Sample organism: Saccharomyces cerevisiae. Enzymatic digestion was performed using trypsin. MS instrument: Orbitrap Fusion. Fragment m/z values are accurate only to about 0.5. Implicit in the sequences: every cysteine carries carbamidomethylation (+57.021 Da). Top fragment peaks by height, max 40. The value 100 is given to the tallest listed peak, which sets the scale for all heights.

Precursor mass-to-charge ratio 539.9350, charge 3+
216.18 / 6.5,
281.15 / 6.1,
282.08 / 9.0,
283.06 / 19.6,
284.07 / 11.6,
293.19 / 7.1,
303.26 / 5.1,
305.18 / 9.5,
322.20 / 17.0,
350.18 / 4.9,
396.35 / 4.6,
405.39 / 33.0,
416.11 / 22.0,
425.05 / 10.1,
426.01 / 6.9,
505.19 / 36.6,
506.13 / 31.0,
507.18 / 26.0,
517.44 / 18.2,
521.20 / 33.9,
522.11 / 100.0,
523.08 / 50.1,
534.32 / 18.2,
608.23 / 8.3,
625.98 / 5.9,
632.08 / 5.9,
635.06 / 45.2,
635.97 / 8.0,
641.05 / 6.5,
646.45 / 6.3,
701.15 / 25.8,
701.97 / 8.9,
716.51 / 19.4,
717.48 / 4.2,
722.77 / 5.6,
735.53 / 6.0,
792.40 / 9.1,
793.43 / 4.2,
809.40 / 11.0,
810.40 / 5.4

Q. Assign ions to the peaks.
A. 283.06 is b4(2+); 303.26 is y2; 322.20 is a2; 350.18 is b2; 405.39 is y6(2+) or b6(2+); 416.11 is y3; 517.44 is y4; 534.32 is precursor-H2O(3+); 625.98 is y10-H2O(2+); 635.06 is y10(2+); 646.45 is y5; 716.51 is y11(2+); 792.40 is y6-NH3 or b6-NH3; 809.40 is y6 or b6

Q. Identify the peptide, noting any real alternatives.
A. WYSKEDYETLKR (prob. 99%)

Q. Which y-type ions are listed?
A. y2, y3, y4, y5, y10 and y11.